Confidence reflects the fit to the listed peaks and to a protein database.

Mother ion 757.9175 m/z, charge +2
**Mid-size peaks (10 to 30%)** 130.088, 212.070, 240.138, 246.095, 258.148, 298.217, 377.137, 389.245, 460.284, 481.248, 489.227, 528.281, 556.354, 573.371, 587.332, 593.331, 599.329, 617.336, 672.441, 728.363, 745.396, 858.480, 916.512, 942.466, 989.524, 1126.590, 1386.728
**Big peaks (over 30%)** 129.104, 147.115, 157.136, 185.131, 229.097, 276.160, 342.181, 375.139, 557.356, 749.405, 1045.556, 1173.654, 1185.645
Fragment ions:
147.115 y1
276.160 y2
389.245 y3
460.284 y4
573.371 y5
672.441 y6
916.512 y8
1045.556 y9
1173.654 y10
587.332 y10++
229.097 b2
342.181 b3
599.329 b5
728.363 b6
942.466 b8
528.281 b9++
1126.590 b10
129.104 y1-H2O
130.088 y1-NH3
258.148 y2-H2O
212.070 b2-NH3
749.405 prec-NH3++
157.136 internal-LA-CO
185.131 internal-LA
298.217 internal-LAL
Best candidate: NNLKEEDVLALEK (secure)
Modified residues: none; Molecular formula: C65H111N17O24; Monoisotopic mass: 1513.7988 Da; Precursor error: +14.3 ppm; Matched intensity: 72%; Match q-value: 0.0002

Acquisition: The sample: material: bacterial cells; medium: meat simulation medium; time: exponential growth phase. The peptides come from proteins digested with trypsin. MS2 spectra: HCD, acquired on Q Exactive HF-X.